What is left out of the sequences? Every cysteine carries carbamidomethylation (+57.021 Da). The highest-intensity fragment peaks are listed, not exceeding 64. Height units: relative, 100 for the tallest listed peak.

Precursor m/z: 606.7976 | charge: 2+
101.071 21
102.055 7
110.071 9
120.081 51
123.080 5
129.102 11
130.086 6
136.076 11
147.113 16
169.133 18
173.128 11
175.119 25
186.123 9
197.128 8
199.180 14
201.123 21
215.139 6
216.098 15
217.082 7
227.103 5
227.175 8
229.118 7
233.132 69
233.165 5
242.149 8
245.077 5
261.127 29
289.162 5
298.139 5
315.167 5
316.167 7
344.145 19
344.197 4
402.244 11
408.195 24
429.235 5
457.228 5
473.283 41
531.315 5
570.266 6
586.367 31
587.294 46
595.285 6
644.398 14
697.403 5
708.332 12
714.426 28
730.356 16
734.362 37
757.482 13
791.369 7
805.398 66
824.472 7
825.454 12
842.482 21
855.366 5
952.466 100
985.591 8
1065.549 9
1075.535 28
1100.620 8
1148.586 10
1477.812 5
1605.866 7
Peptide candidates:
1. M[Oxidation]LFAFPWER 99%
Mods: oxidation on M1
Formula: C59H81N13O13S
Matched intensity: 47%
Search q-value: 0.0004
Peak identities: 175.12 [y1 +R], 587.29 [y4 +PWE], 734.36 [y5 +F], 805.40 [y6 +A], 952.47 [y7 +F], 1065.55 [y8 +L], 261.13 [b2 +M[Oxidation]L], 408.20 [b3 +F], 570.27 [y4-NH3], 197.13 [b2-CH4SO], 344.20 [b3-CH4SO], 233.13 [a2], 316.17 [AFP internal], 102.06 [imm. E], 120.08 [imm. F]

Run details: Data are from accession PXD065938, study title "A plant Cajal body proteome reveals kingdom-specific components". Origin (species): Nicotiana benthamiana. Recorded for this sample: material: leaf nuclear fractions and isolated Cajal bodies; extract: fluorescence-activated sorted nuclei and particles, crosslink reversed; method: label-free, Orbitrap Exploris 480, top20 HCD; pooled peak list. The digesting enzyme was trypsin. Fragment peaks have been charge-reduced to 1+ wherever their charge could be determined.